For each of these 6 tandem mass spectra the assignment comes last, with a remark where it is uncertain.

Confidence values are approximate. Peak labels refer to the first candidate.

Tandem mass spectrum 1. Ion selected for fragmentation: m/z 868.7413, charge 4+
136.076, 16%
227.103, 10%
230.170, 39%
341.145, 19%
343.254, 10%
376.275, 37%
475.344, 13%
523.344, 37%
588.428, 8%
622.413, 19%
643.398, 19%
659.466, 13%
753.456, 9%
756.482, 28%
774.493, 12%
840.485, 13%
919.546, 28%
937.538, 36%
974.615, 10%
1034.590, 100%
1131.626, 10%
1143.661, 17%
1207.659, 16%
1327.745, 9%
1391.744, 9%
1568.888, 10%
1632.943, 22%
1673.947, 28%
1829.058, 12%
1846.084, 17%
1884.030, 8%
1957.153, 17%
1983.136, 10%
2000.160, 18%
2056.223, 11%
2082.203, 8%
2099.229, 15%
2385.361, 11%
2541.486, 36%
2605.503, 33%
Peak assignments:
  376.275 y1 +K(+229.16)
  523.344 y2 +F
  622.413 y3 +V
  753.456 y4 +M
  840.485 y5 +S
  937.538 y6 +P
  1034.590 y7 +P
  343.254 b1 +(+229.16)-L
  643.398 b4 +VNS
  756.482 b5 +L
  919.546 b6 +Y
  1131.626 b8 +PD
  1632.943 b11 +GSK(+229.16)
  1829.058 b13 +PV
  227.103 PE internal
  341.145 PEN internal
  136.076 imm(Y)
  230.170 whole tag
Putative peptide: (+229.16)-LVNSLYPDGSK(+229.16)PVK(+42.01)VPENPPSMVFK(+229.16) [99%]
From protein: Transgelin (TAGLN, Q01995)
Protein's organism: Homo sapiens
Neutral mass: 3470.936 Da

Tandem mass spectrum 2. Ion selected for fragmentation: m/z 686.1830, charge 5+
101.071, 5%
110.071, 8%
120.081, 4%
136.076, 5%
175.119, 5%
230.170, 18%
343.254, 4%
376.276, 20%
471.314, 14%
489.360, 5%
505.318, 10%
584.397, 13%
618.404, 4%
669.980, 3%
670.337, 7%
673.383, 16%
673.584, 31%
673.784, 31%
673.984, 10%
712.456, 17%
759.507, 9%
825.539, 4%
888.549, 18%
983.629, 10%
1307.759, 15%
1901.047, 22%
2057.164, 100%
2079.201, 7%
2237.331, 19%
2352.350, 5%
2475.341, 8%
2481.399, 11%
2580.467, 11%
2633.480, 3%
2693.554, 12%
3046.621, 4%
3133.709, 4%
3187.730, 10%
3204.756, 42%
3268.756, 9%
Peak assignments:
  175.119 y1 +R
  759.507 y4 +INK(+229.16)
  888.549 y5 +E
  2237.331 y12
  2352.350 y13 +D
  2481.399 y14 +E
  2580.467 y15 +V
  2693.554 y16 +L
  670.337 b4-CH4SO
  2475.341 b15-CH4SO
  673.383 precursor-CH4SO⁵⁺
  101.071 imm(Q)
  136.076 imm(Y)
  230.170 whole tag
  673.584 precursor-CH4SO⁵⁺+i
  673.784 precursor-CH4SO⁵⁺+2i
  673.984 precursor-CH4SO⁵⁺+3i
Putative peptide: (+229.16)-NM(+15.99)QDLVEDLK(+229.16)NK(+229.16)YEDEINK(+229.16)R [90%]
Neutral mass: 3425.879 Da

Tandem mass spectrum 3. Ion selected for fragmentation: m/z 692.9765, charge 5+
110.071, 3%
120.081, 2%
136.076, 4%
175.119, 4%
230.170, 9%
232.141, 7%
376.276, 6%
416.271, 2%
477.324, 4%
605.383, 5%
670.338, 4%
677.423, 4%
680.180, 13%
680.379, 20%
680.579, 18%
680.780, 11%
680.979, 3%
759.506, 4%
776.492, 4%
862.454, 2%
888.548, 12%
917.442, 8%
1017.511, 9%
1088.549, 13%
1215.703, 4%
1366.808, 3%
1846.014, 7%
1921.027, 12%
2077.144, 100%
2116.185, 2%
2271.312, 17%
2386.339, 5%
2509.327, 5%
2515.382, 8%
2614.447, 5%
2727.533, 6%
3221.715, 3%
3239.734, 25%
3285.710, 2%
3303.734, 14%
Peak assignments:
  175.119 y1 +R
  759.506 y4 +INK(+229.16)
  888.548 y5 +E
  2271.312 y12
  2386.339 y13 +D
  2515.382 y14 +E
  2614.447 y15 +V
  2727.533 y16 +L
  670.338 b4-CH4SO
  2509.327 b15-CH4SO
  680.180 precursor-CH4SO⁵⁺
  120.081 imm(F)
  136.076 imm(Y)
  230.170 whole tag
  680.379 precursor-CH4SO⁵⁺+i
  680.579 precursor-CH4SO⁵⁺+2i
  680.780 precursor-CH4SO⁵⁺+3i
Putative peptide: (+229.16)-NM(+15.99)QDLVEDFK(+229.16)NK(+229.16)YEDEINK(+229.16)R [90%]
From protein: Keratin, type II cytoskeletal 5 (KRT5, P13647)
Protein's organism: Homo sapiens
Neutral mass: 3459.846 Da

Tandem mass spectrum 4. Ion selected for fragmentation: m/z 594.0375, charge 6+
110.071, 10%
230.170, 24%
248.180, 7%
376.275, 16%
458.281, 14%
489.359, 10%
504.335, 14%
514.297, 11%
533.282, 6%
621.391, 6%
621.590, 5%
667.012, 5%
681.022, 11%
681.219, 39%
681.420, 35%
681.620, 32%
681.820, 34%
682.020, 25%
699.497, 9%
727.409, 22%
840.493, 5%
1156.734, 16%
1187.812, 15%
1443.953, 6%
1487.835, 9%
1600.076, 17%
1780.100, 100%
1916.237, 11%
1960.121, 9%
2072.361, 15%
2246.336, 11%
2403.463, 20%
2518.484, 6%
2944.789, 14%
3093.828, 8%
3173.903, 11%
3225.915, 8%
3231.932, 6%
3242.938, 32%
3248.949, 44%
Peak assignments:
  376.275 y1 +K(+229.16)
  489.359 y2 +L
  699.497 y4 +PL
  1600.076 y8
  2072.361 y10 +K(+229.16)D
  2403.463 y13 +SED
  2518.484 y14 +D
  458.281 b2 +(+229.16)-LD
  1156.734 b6
  1487.835 b9 +SED
  1960.121 b11 +K(+229.16)D
  1780.100 precursor²⁺
  230.170 whole tag
Putative peptide: (+229.16)-LDIK(+229.16)LDSEDK(+229.16)DK(+229.16)EGK(+229.16)PLLK(+229.16) [90%]
From protein: Elongation factor 2 (EEF2, P13639)
Protein's organism: Homo sapiens
Neutral mass: 3558.181 Da

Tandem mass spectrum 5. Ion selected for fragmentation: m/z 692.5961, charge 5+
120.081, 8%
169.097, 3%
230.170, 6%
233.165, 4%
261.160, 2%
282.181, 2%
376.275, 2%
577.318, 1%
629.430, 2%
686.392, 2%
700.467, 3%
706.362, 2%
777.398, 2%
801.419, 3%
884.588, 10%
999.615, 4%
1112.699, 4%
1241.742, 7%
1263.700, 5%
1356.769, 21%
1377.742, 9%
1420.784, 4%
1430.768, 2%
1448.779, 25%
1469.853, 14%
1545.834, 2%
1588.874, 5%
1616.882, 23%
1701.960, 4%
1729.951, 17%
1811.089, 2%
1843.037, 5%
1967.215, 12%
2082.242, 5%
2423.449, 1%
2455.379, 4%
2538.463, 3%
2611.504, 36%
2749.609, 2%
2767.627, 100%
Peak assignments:
  629.430 y3 +PK(+229.16)R
  700.467 y4 +A
  884.588 y6 +AI
  999.615 y7 +D
  1112.699 y8 +L
  1241.742 y9 +E
  1356.769 y10 +D
  1469.853 y11 +I
  577.318 b3 +(+229.16)-AFE
  706.362 b4 +E
  777.398 b5 +A
  1263.700 b7 +EK(+229.16)
  1377.742 b8 +N
  1448.779 b9 +A
  1545.834 b10 +P
  1616.882 b11 +A
  1729.951 b12 +I
  1843.037 b13 +I
  1430.768 b9-H2O
  1420.784 a9
  1588.874 a11
  1701.960 a12
  169.097 AP internal
  233.165 IF-CO internal
  261.160 IF internal
  282.181 PAI internal
  120.081 imm(F)
  230.170 whole tag
Putative peptide: (+229.16)-AFEEAEK(+229.16)NAPAIIFIDELDAIAPK(+229.16)R [99%]
From protein: Transitional endoplasmic reticulum ATPase (VCP, P55072)
Protein's organism: Homo sapiens
Neutral mass: 3457.944 Da

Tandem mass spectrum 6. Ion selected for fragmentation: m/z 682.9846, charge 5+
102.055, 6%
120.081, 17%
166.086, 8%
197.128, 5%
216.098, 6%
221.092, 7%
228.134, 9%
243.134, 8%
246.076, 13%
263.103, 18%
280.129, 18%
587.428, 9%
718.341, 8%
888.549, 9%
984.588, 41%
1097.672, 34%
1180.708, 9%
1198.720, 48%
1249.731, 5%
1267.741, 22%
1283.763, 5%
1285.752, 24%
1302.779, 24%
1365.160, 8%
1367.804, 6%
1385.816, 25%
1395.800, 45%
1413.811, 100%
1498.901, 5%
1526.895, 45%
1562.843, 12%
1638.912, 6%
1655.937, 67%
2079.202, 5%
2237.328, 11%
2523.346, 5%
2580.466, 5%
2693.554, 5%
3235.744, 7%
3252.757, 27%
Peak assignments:
  888.549 y5
  2237.328 y12
  2580.466 y15 +VED
  2693.554 y16 +L
  718.341 b4
  2523.346 b15
  1395.800 y17-H2O²⁺
  102.055 imm(E)
Putative peptide: (+229.16)-NMQDLVEDLK(+229.16)NK(+229.16)YEDEINK(+229.16)R [60%]
Neutral mass: 3409.887 Da

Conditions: The sample was prepared from Homo sapiens. Biopsies lysed in 8 M urea, homogenized, reduced/alkylated, trypsin digested, TMT-11plex labelled and pooled; offline reverse-phase fractionation (discovery cohort); TiO2 phosphopeptide enrichment; Easy nLC 1200 nanoflow LC on Q Exactive HF-X, HCD; MaxQuant search. Digestion protease: trypsin. Tandem mass spectra were obtained on Q Exactive HF-X. Note that fragments of known charge are reported as if singly charged.